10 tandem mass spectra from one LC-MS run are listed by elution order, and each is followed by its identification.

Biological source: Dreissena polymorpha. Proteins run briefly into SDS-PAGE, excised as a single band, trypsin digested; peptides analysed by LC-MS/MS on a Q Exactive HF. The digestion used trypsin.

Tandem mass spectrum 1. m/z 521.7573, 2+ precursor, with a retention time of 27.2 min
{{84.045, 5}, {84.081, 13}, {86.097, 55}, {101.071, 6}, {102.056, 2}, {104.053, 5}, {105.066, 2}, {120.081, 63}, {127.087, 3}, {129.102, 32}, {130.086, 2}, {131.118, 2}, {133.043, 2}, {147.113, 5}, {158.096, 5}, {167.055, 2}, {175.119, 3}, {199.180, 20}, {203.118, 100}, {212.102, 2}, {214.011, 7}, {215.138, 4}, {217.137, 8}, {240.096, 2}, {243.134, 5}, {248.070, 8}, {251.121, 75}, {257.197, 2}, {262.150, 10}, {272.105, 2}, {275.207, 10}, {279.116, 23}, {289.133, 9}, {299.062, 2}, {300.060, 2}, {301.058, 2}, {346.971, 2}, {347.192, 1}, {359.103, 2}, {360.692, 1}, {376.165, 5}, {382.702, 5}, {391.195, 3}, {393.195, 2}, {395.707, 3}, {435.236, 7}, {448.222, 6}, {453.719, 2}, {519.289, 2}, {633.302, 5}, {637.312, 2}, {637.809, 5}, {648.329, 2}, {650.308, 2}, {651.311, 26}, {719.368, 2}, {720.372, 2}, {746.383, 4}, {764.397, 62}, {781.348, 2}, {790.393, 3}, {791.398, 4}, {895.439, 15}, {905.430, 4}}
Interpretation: FMLESC[Carbamidomethyl]KK [99%]
PTMs: carbamidomethylation on C6; Mass error: +1.3 ppm
Interpreted peaks: 84.045 imm(E-H2O), 84.081 imm(K-NH3), 86.097 imm(L/I), 102.056 imm(E), 104.053 imm(M), 120.081 imm(F), 129.102 y1-H2O, 130.086 y1-NH3, 133.043 imm(C(cam)), 147.113 y1, 215.138 int LE-CO, 243.134 int LE, 248.070 int SC[Carbamidomethyl], 251.121 a2, 257.197 y2-H2O, 275.207 y2, 279.116 b2, 289.133 int C[Carbamidomethyl]K, 376.165 int SC[Carbamidomethyl]K, 382.702 y6^2, 435.236 y3, 448.222 y7^2, 633.302 y5-H2O, 651.311 y5, 746.383 y6-H2O, 764.397 y6, 895.439 y7

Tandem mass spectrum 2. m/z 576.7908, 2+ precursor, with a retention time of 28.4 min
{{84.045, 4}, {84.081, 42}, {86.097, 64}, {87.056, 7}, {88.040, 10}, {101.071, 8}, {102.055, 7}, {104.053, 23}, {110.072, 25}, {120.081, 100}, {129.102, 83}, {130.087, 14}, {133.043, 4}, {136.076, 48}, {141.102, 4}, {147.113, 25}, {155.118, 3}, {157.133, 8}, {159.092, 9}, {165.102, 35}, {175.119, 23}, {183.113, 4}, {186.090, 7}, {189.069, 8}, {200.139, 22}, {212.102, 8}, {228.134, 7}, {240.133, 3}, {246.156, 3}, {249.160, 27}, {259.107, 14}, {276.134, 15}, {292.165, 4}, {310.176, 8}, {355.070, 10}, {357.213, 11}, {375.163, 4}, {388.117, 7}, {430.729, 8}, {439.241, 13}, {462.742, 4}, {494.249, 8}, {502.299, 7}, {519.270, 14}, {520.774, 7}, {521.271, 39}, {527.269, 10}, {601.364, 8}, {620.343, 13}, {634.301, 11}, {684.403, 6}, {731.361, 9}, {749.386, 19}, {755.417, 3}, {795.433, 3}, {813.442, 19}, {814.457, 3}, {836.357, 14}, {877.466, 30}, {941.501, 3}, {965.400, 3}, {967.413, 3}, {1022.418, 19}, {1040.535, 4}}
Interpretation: FQEM[Oxidation]VQQVK [98%]
PTMs: oxidation on M4; Mass error: +2.2 ppm
Interpreted peaks: 84.045 imm(E-H2O), 84.081 imm(K-NH3), 101.071 imm(Q), 102.055 imm(E), 104.053 imm(M), 120.081 imm(F), 129.102 y1-H2O, 130.087 y1-NH3, 147.113 y1, 259.107 b2-NH3, 276.134 b2, 357.213 y3-NH3, 494.249 y8-H2O^2, 502.299 y4, 601.364 y5, 684.403 y6-CH4SO, 813.442 y7-CH4SO, 941.501 y8-CH4SO
Probably mixed in: LYKEVPNYK, 2+, precursor 577.31. Ions: 310.176 y2, 521.271 y4, 620.343 y5, 749.386 y6, 1040.535 y8

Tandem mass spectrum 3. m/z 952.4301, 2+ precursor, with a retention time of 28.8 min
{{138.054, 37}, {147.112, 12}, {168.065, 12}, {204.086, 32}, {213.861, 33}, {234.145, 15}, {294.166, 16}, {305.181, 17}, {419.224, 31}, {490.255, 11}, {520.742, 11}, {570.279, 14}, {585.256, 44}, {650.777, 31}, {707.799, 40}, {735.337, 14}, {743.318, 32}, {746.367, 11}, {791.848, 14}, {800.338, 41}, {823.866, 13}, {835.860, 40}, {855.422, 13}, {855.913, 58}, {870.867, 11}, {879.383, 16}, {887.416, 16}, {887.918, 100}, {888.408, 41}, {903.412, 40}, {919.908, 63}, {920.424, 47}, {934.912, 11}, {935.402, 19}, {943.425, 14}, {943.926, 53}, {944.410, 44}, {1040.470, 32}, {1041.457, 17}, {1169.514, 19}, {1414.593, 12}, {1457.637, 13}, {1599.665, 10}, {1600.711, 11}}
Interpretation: HRFEGFEHEMNANASK [99%]
PTMs: none; Mass error: +1.3 ppm
Interpreted peaks: 147.112 y1, 234.145 y2, 294.166 b2, 305.181 y3, 419.224 y4, 490.255 y5, 520.742 b8^2, 570.279 b4, 585.256 b9^2, 650.777 b10^2, 707.799 b11^2, 735.337 y7, 743.318 b12^2, 800.338 b13^2, 835.860 b14^2, 870.867 b15-NH3^2, 879.383 b15^2, 903.412 b7, 943.425 precursor-H2O^2, 943.926 precursor-NH3^2, 1040.470 b8, 1169.514 b9, 1414.593 b11, 1599.665 b13

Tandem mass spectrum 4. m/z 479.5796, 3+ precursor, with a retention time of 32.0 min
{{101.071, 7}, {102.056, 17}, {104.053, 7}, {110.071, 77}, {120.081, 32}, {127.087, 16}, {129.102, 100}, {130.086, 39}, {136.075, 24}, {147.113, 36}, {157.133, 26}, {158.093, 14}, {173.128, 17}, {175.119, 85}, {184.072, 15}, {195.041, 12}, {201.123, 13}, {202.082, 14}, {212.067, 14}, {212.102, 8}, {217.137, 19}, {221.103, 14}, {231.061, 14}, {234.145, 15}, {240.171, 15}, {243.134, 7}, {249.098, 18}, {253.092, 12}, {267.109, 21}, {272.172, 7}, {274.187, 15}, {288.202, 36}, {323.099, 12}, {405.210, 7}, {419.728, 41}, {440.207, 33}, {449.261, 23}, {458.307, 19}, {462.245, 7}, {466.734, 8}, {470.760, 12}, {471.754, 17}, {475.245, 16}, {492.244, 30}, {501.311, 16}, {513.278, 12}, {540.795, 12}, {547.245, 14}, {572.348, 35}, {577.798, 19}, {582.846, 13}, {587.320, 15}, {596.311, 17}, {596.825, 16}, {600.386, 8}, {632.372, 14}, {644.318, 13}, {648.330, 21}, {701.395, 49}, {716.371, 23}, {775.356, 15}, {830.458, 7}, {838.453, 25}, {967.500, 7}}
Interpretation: NNQLEHENGILR [99%]
PTMs: none; Mass error: +0.1 ppm
Interpreted peaks: 101.071 imm(Q), 102.056 imm(E), 110.071 imm(H), 158.093 y1-NH3, 175.119 y1, 212.067 b2-NH3, 288.202 y2, 419.728 y7^2, 458.307 y4, 475.245 y8-H2O^2, 540.795 y9^2, 572.348 y5, 596.311 y10-NH3^2, 701.395 y6, 838.453 y7, 967.500 y8

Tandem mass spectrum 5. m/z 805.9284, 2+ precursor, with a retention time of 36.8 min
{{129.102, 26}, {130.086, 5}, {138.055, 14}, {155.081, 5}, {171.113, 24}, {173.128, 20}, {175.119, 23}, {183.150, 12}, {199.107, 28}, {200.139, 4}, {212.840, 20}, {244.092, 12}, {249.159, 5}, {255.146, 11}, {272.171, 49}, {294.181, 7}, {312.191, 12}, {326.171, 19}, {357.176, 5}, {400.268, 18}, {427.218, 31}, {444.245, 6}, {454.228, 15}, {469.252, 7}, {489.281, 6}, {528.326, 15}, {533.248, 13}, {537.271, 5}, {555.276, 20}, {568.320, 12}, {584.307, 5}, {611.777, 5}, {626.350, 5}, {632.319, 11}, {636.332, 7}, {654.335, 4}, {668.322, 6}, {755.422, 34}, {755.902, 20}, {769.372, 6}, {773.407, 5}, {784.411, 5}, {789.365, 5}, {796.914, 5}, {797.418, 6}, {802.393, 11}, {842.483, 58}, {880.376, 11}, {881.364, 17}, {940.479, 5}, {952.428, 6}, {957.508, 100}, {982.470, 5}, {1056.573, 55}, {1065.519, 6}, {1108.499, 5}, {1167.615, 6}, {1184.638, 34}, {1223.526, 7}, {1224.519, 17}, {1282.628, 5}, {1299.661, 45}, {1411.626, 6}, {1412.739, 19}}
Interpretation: TPLDQVDSGAVQKPR [99%]
PTMs: none; Mass error: -0.1 ppm
Interpreted peaks: 171.113 a2, 175.119 y1, 199.107 b2, 244.092 int DQ, 255.146 y2-NH3, 272.171 y2, 294.181 b3-H2O, 312.191 b3, 326.171 int PLD, 357.176 int LDQ, 400.268 y3, 427.218 b4, 454.228 int PLDQ, 528.326 y4, 537.271 b5-H2O, 555.276 b5, 584.307 y11-NH3^2, 636.332 b6-H2O, 668.322 int PLDQVD, 769.372 b7, 796.914 precursor-H2O^2, 797.418 precursor-NH3^2, 842.483 y8, 940.479 y9-NH3, 957.508 y9, 1056.573 y10, 1065.519 b11-H2O, 1167.615 y11-NH3, 1184.638 y11, 1282.628 y12-NH3, 1299.661 y12, 1412.739 y13

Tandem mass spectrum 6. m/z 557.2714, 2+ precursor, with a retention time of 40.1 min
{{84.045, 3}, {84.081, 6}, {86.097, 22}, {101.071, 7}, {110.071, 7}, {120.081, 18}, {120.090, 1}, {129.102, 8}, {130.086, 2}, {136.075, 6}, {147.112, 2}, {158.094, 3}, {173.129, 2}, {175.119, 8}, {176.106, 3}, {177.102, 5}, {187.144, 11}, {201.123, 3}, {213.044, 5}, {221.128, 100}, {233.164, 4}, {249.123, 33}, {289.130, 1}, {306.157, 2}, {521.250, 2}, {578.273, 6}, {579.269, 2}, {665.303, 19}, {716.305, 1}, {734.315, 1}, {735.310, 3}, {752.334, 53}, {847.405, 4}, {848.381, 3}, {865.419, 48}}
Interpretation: TFLSSGNTMR [99%]
PTMs: none; Mass error: -0.2 ppm
Interpreted peaks: 86.097 imm(L/I), 120.081 imm(F), 158.094 y1-NH3, 173.129 int LS-CO, 175.119 y1, 201.123 int LS, 221.128 a2, 249.123 b2, 289.130 y2-NH3, 306.157 y2, 521.250 y4, 578.273 y5, 665.303 y6, 735.310 y7-NH3, 752.334 y7, 847.405 y8-H2O, 865.419 y8

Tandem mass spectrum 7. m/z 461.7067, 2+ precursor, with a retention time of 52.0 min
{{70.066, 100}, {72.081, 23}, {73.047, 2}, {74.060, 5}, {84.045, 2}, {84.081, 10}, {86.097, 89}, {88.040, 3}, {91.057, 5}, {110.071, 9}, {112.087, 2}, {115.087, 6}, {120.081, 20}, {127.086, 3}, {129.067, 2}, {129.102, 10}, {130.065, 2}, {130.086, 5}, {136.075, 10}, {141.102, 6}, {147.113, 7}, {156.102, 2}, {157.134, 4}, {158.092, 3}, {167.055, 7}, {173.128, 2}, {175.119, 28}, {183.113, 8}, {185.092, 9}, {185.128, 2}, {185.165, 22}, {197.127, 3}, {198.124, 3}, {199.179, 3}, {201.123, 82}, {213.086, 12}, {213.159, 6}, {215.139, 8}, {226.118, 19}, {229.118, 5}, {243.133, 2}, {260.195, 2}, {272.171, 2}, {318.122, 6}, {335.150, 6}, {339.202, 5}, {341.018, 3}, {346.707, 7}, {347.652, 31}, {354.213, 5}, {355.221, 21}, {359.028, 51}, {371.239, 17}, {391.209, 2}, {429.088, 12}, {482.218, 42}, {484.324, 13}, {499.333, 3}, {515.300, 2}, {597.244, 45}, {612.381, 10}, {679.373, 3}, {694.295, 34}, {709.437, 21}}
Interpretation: DLPDFC[Carbamidomethyl]R [95%]
PTMs: carbamidomethylation on C6; Mass error: -2.8 ppm
Interpreted peaks: 70.066 imm(P), 86.097 imm(L/I), 88.040 a1, 112.087 imm(R-NH3), 120.081 imm(F), 158.092 y1-NH3, 175.119 y1, 185.092 int PD-CO, 201.123 a2, 213.086 int PD, 229.118 b2, 318.122 y2-NH3, 335.150 y2, 347.652 y5^2, 482.218 y3, 597.244 y4, 694.295 y5

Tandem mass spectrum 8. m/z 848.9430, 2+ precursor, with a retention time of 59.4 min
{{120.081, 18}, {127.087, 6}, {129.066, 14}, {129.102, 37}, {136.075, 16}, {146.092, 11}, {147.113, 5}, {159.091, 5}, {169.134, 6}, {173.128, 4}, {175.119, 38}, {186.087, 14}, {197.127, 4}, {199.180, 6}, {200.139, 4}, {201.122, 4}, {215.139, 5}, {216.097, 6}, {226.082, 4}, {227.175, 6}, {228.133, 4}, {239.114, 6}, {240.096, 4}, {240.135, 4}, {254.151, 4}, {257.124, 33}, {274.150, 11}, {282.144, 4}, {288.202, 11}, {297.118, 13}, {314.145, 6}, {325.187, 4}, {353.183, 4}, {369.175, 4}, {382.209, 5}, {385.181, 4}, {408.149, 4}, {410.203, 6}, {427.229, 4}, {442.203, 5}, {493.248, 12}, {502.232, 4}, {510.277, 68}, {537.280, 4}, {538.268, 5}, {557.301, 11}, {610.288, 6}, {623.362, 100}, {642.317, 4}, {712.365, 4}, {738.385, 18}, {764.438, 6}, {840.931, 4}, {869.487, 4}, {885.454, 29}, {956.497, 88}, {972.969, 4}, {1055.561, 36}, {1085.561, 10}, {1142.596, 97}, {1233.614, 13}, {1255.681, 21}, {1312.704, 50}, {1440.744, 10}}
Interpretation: AGQQGLSVAFDLPTHR [99%]
PTMs: none; Mass error: +1.3 ppm
Interpreted peaks: 120.081 imm(F), 129.066 b2, 173.128 int LS-CO, 175.119 y1, 186.087 int GQ, 201.122 int LS, 239.114 b3-H2O, 240.096 b3-NH3, 257.124 b3, 314.145 int GQQ, 385.181 b4, 427.229 int QQGL, 442.203 b5, 493.248 y4-NH3, 510.277 y4, 537.280 b6-H2O, 538.268 b6-NH3, 623.362 y5, 642.317 b7, 712.365 y13-NH3^2, 738.385 y6, 885.454 y7, 956.497 y8, 1055.561 y9, 1142.596 y10, 1255.681 y11, 1312.704 y12, 1440.744 y13

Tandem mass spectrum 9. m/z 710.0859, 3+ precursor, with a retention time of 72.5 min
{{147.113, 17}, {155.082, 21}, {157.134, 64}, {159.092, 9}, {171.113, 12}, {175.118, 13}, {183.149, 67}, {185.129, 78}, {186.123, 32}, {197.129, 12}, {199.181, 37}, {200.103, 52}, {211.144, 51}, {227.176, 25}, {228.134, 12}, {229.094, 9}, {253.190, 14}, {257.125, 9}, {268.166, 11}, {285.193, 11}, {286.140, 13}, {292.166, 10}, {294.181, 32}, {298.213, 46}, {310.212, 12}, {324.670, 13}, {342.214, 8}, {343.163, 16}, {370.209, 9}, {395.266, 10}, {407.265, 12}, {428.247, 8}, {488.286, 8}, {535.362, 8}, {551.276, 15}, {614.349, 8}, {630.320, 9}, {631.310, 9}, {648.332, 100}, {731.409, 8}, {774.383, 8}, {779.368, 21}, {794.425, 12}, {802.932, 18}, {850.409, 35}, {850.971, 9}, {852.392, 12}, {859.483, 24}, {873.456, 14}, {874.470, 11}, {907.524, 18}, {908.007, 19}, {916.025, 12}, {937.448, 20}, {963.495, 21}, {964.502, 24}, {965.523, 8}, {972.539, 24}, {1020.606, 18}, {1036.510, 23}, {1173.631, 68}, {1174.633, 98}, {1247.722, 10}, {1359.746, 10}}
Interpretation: ALLLLNNENILKEDKIFK [99%]
PTMs: none; Mass error: +2.6 ppm
Interpreted peaks: 147.113 y1, 157.134 a2, 185.129 b2, 294.181 y2, 298.213 b3, 407.265 y3, 535.362 y4, 794.425 y13-NH3^2, 802.932 y13^2, 850.971 y14-NH3^2, 859.483 y14^2, 907.524 y7, 916.025 y15^2, 1020.606 y8, 1359.746 y11-NH3
Probably mixed in: GAALGLDGLGKPIIAMPSTTSR, 3+, precursor 709.39. Ions: 175.118 y1, 200.103 b3, 370.209 b5, 551.276 y5, 648.332 y6, 779.368 y7, 850.409 y8, 963.495 y9, 1173.631 y11

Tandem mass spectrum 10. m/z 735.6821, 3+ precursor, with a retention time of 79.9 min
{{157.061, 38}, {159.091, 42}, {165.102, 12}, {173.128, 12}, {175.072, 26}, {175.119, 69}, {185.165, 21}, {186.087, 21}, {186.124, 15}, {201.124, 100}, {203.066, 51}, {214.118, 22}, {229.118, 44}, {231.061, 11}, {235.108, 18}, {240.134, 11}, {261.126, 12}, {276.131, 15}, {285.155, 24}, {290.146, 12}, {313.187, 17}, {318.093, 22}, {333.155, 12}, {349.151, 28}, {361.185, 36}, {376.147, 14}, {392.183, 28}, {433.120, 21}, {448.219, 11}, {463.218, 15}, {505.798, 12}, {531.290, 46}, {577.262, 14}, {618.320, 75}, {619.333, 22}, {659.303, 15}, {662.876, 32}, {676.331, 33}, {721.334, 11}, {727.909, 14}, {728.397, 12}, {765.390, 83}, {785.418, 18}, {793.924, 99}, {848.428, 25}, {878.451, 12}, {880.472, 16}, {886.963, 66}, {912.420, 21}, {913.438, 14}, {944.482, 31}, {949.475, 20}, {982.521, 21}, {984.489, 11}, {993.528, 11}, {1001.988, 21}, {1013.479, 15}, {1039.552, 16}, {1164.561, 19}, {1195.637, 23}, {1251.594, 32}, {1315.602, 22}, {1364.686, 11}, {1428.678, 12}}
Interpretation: SDDDWDFSNIIHTLTNRR [90%]
PTMs: none; Mass error: -0.1 ppm
Interpreted peaks: 159.091 imm(W), 175.072 a2, 175.119 y1, 203.066 b2, 318.093 b3, 349.151 int FSN, 433.120 b4, 505.798 y8^2, 662.876 y11^2, 785.418 y13-NH3^2, 793.924 y13^2, 878.451 y14-NH3^2, 880.472 y7-NH3, 886.963 y14^2, 944.482 y15^2, 1001.988 y16^2
Probably mixed in: DLYANVVLSGGTTM[Oxidation]FSGIADR, 3+, precursor 735.03. Ions: 229.118 b2, 290.146 y2, 361.185 y3, 392.183 b3, 463.218 b4, 531.290 y5, 577.262 b5, 618.320 y6, 676.331 b6, 765.390 y7, 912.420 y8, 1013.479 y9, 1315.602 y13, 1428.678 y14